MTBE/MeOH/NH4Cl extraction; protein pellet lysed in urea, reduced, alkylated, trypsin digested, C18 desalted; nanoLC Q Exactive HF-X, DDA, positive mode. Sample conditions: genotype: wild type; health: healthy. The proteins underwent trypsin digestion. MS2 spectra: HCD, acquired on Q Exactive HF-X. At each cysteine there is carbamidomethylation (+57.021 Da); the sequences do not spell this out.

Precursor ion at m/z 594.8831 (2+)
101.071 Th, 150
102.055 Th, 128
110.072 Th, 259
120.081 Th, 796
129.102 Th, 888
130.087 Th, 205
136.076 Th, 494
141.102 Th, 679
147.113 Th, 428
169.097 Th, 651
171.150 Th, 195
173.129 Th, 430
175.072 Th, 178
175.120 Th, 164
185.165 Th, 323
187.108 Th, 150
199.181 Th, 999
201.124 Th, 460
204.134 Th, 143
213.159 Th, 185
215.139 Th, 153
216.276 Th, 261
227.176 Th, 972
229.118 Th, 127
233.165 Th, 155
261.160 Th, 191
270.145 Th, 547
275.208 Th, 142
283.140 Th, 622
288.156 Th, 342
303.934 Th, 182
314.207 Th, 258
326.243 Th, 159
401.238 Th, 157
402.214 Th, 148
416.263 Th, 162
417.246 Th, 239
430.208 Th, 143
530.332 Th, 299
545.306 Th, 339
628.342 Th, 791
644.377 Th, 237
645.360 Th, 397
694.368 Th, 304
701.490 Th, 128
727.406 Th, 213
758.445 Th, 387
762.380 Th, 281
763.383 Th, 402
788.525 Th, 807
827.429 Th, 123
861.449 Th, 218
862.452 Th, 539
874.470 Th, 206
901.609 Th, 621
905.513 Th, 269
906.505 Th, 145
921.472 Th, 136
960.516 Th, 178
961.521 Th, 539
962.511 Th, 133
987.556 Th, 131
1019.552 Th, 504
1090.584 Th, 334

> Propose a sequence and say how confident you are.
SSIISSILLKK
Estimated probability: 99%

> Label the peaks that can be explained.
y1-H2O 129.102 | y7 788.525 | y8 901.609 | b3-H2O 270.145 | y1 147.113 | b3 288.156 | y1-NH3 130.087 | b2 175.072 | b4 401.238 | y2 275.208 | y6 701.490
Probably co-isolated: LLVVCDVALGK (2+, m/z 593.85): y2 204.134 | b2 227.176 | b3 326.243 | y7 762.380 | y8 861.449 | y9 960.516